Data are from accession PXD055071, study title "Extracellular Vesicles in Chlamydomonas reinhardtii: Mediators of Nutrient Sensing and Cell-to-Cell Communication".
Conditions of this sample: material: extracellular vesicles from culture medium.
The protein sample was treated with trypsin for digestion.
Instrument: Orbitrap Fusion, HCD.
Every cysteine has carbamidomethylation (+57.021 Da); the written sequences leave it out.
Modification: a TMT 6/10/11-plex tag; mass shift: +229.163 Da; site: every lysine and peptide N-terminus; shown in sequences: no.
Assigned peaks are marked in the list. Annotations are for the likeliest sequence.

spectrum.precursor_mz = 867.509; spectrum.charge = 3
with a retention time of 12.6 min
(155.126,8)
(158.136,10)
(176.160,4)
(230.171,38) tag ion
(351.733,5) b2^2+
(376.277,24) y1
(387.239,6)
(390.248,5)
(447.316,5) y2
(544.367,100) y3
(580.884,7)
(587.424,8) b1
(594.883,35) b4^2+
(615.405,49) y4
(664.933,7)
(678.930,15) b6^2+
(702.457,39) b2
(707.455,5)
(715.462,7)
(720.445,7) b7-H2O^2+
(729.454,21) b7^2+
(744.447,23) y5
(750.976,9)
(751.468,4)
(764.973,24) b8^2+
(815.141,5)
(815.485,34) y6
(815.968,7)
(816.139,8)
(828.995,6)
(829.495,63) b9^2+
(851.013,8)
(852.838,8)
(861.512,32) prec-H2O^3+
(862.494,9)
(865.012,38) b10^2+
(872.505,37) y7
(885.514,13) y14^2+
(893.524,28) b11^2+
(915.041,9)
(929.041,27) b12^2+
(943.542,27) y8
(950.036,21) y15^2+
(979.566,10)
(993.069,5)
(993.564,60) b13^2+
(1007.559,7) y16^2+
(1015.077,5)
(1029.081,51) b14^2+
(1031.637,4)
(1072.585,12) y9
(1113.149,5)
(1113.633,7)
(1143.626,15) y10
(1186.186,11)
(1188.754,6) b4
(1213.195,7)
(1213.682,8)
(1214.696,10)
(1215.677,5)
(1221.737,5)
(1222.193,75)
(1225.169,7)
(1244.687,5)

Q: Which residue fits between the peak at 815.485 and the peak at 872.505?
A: Gap 57.020: glycine (G), residue mass 57.021.

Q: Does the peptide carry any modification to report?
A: No, there is none to report.

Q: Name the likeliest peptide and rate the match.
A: KDEKPATAEAGAEAPAK
Confidence: 0.99

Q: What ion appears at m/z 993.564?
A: m/z 993.564 = b13^2+; the first 13 residues (KDEKPATAEAGAE), charge 2+.

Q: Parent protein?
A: Histone H2B.3 (P54346), residues 5 to 21; number of other genes with the same peptide: 4.